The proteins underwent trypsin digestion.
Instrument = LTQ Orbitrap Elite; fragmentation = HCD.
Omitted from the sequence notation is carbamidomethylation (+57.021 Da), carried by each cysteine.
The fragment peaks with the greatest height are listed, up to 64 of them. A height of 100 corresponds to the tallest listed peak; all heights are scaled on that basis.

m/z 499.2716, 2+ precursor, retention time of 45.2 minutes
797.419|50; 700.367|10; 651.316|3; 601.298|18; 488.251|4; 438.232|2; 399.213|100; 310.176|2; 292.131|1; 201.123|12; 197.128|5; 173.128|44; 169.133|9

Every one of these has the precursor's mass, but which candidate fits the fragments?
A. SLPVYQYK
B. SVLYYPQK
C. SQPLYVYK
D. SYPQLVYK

A fits best. Matched b and y ions by option: 7 for A, 0 for B, 1 for C and 1 for D.

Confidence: 99%
Ion assignments: int(PV-CO) = 169.133, a2 = 173.128, int(PV) = 197.128, b2 = 201.123, int(YQ) = 292.131, y2 = 310.176, y6++ = 399.213, y3 = 438.232, int(PVYQ) = 488.251, y4 = 601.298, int(PVYQY) = 651.316, y5 = 700.367, y6 = 797.419